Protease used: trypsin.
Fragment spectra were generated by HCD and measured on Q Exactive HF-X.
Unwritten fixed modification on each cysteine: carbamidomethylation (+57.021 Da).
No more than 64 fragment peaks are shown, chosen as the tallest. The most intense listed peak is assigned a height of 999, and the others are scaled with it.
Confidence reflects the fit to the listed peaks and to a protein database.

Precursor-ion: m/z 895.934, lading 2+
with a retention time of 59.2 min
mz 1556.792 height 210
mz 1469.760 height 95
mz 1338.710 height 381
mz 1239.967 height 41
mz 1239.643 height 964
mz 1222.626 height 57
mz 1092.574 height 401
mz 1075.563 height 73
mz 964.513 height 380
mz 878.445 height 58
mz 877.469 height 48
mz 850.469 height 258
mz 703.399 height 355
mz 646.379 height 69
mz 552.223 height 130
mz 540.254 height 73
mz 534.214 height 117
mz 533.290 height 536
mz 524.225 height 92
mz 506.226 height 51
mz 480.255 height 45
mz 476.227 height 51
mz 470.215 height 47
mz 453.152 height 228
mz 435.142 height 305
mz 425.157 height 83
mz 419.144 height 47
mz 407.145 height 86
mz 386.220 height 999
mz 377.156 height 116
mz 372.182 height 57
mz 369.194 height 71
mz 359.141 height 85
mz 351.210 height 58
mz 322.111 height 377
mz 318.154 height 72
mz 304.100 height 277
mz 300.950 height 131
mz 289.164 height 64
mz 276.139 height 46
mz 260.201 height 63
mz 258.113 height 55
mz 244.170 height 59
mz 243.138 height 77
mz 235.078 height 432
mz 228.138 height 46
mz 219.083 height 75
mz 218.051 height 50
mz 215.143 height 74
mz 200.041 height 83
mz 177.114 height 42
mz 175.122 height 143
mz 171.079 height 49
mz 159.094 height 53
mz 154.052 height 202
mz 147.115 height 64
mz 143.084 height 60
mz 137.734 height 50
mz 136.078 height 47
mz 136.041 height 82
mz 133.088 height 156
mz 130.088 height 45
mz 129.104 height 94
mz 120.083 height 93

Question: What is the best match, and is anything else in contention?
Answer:
1) SM[Oxidation]SMVFQNFGLFPNR	99%

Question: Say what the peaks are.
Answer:
- imm(F), 120.083
- b2-CH4SO, 171.079
- y1, 175.122
- int(SM), 219.083
- b2, 235.078
- b3-CH4SO, 258.113
- int(FQ), 276.139
- y2, 289.164
- b3-H2O, 304.100
- int(SMV), 318.154
- b3, 322.111
- y3-NH3, 369.194
- y3, 386.220
- a4, 425.157
- b4-H2O, 435.142
- b4, 453.152
- a5, 524.225
- y4, 533.290
- b5-H2O, 534.214
- b5, 552.223
- y5, 646.379
- y6, 703.399
- y7, 850.469
- y8, 964.513
- y9, 1092.574
- y10-NH3, 1222.626
- y10, 1239.643
- y11, 1338.710
- y12, 1469.760
- y13, 1556.792

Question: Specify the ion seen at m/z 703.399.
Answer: The ion y6 accounts for m/z 703.399: the last 6 residues (GLFPNR), charge 1+.